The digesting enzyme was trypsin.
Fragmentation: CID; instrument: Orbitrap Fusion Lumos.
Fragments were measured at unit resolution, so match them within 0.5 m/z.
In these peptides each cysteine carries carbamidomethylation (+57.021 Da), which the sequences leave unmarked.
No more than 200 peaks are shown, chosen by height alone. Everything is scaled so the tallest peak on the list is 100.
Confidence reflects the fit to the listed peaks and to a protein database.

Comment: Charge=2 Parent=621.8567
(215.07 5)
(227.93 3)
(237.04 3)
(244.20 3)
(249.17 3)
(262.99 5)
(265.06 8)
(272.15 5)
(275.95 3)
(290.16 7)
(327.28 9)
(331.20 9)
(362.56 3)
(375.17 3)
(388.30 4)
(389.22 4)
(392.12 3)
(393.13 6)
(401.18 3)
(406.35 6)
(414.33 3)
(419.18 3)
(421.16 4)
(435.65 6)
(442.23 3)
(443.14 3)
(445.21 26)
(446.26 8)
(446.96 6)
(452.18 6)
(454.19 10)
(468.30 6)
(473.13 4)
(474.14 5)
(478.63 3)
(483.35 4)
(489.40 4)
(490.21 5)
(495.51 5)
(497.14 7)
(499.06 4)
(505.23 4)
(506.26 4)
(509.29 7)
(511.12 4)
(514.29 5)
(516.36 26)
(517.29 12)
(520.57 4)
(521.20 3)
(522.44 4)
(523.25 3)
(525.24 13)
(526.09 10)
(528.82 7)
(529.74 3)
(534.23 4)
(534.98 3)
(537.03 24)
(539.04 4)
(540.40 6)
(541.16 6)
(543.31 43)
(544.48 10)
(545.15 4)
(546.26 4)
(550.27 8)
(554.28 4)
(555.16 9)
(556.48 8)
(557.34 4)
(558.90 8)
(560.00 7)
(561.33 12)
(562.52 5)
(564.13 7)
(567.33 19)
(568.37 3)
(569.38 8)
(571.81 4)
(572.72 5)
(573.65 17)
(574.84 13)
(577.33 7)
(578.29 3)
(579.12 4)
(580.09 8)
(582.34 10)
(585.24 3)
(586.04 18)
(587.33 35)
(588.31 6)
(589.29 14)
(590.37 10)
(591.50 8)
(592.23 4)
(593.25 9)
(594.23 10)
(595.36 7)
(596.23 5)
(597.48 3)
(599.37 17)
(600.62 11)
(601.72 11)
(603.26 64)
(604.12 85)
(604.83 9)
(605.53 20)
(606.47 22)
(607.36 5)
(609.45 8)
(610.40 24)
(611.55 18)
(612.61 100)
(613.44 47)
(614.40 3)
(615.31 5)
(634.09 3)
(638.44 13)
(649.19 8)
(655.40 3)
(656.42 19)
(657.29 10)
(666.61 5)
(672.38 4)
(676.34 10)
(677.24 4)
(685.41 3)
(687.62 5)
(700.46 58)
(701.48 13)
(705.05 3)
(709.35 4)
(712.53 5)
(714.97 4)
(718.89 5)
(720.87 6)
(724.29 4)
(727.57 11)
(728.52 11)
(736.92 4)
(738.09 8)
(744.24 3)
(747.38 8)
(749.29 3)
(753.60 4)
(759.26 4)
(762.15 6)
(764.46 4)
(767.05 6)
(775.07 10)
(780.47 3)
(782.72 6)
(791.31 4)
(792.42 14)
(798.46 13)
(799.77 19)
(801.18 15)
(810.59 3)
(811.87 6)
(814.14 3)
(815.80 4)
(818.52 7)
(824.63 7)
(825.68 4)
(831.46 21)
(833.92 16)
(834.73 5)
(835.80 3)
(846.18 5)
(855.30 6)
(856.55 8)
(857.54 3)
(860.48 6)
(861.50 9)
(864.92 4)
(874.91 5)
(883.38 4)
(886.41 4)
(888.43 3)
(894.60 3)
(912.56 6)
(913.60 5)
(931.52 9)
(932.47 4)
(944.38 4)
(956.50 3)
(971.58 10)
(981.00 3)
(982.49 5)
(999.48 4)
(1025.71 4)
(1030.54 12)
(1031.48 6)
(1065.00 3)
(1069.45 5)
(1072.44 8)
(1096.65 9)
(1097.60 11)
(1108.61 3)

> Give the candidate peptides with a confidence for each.
GLTDGVIAAGGALK (99%)

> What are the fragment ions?
244.20 is a3; 272.15 is b3; 331.20 is y3; 388.30 is y4; 445.21 is y5; 446.26 is y5 13C; 516.36 is y6; 517.29 is y6 13C; 525.24 is b6-H2O; 537.03 is y12++; 543.31 is b6; 544.48 is b6 13C; 587.33 is y7; 588.31 is y7 13C; 612.61 is precursor-H2O++; 638.44 is b7-H2O; 656.42 is b7; 657.29 is b7 13C; 700.46 is y8; 701.48 is y8 13C; 727.57 is b8; 780.47 is b9-H2O; 798.46 is b9; 856.55 is y10; 857.54 is y10 13C; 912.56 is b11; 971.58 is y11; 1096.65 is b13

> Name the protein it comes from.
Phage protein (NCTC503_02174, A0A4U9RQF1, Hathewaya histolytica), residues 41 to 54.

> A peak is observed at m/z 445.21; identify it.
The peak at m/z 445.21 belongs to y5, i.e. the last 5 residues (GGALK), charge 1+.

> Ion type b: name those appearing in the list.
b3, b6, b7, b8, b9, b11 and b13.